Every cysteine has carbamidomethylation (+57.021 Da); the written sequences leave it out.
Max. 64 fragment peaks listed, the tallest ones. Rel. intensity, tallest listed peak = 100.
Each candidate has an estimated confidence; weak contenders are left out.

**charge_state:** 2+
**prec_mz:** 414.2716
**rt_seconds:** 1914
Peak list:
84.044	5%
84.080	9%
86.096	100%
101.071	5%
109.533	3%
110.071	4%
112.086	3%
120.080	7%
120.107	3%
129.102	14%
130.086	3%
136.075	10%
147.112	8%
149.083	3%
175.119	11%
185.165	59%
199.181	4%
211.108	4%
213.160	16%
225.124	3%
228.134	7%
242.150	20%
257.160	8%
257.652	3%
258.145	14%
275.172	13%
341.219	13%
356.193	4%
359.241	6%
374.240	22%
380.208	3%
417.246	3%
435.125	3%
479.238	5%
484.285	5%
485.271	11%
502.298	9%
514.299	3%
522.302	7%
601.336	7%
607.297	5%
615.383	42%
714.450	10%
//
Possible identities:
  LVIQVQK	99%
Formula: C38H70N10O10; Precursor error: +1.2 ppm; Bond coverage: 6 of 6; Observed mass: 826.529 Da; Order not shown by the fragments: none
Fragment matches: Q-NH3 immonium 84.044, K-NH3 immonium 84.080, L/I immonium 86.096, Q immonium 101.071, y1-H2O 129.102, y1-NH3 130.086, y1 147.112, a2 185.165, b2 213.160, internal-QV 228.134, internal-IQ 242.150, y2-H2O 257.160, y2-NH3 258.145, y2 275.172, internal-VIQ 341.219, internal-QVQ 356.193, y3 374.240, y4-H2O 484.285, y4-NH3 485.271, y4 502.298, y5 615.383, y6 714.450

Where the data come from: The sample was taken from Toxoplasma gondii ME49. Recorded for this sample: strain: ME49; extract: in-gel tryptic digest. Digestion protease: trypsin. What were the spectra measured on? Orbitrap Eclipse.